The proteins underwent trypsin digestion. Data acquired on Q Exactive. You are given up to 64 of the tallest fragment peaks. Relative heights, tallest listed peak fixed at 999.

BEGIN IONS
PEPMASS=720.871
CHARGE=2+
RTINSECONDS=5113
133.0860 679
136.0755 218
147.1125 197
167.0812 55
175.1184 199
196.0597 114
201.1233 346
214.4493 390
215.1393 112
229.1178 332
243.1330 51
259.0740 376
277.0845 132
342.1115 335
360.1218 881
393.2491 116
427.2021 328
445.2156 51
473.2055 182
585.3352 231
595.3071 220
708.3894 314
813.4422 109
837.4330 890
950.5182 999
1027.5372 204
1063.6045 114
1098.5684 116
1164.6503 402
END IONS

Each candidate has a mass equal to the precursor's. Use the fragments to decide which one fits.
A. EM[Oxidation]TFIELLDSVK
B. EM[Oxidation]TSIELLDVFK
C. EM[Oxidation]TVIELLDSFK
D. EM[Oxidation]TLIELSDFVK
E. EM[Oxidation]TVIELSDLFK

Choice D, EM[Oxidation]TLIELSDFVK. Number of matched b and y ions: 4 for A, 5 for B, 4 for C, 9 for D and 4 for E.

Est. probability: 99%
Ion assignments:
y8 950.5182
y7 837.4330
b3-H2O 360.1218
y10 1164.6503
b2-H2O 259.0740
internal-LS 201.1233
y6 708.3894
y5 595.3071
y1 147.1125
b4-H2O 473.2055
b2 277.0845
y3 393.2491
y9 1063.6045
internal-TL 215.1393
internal-IE 243.1330